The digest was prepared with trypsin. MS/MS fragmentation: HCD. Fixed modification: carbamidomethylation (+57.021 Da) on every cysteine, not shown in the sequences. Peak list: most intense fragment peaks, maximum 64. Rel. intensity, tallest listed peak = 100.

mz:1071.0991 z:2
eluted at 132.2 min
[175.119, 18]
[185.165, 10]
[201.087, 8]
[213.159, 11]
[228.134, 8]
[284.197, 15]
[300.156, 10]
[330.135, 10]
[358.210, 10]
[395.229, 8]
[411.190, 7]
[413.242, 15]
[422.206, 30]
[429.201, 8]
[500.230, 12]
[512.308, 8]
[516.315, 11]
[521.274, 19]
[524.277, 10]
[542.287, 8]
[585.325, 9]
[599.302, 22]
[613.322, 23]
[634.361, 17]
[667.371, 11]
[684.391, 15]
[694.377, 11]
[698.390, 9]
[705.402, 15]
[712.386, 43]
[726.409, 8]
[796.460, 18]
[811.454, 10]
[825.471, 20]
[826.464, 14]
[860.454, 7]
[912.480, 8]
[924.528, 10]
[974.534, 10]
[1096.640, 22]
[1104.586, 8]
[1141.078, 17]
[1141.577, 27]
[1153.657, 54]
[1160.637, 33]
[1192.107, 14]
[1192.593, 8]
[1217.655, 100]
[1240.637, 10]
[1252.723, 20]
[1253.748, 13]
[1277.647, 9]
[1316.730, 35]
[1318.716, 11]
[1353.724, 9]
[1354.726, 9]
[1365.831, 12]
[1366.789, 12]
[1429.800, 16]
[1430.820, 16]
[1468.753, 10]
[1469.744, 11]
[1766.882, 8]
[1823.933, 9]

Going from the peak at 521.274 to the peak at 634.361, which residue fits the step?
The match is leucine or isoleucine (L/I): gap 113.087, residue mass 113.084.

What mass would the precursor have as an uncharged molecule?
In daltons, 2140.184, from (m/z − 1.00728) × 2.

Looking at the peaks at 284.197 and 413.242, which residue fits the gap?
With a residue mass of 129.043, glutamate (E) matches the gap of 129.045.

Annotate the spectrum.
422.206 y4, 521.274 y5, 634.361 y6, 705.402 y7, 1160.637 y12, 1217.655 y13, 1316.730 y14, 1429.800 y15, 213.159 b2, 284.197 b3, 413.242 b4, 542.287 b5, 599.302 b6, 712.386 b7, 825.471 b8, 924.528 b9, 358.210 y4-CH4SO, 1096.640 y12-CH4SO, 1153.657 y13-CH4SO, 1252.723 y14-CH4SO, 395.229 b4-H2O, 524.277 b5-H2O, 694.377 b7-H2O, 185.165 a2, 684.391 a7, 201.087 int AE, 228.134 int VGA, 300.156 int VAE, 429.201 int VAEE

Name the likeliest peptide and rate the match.
LVAEEGLLVGPSSALALVGAM(ox)K
Probability correct: 0.99
Competing matches: none in contention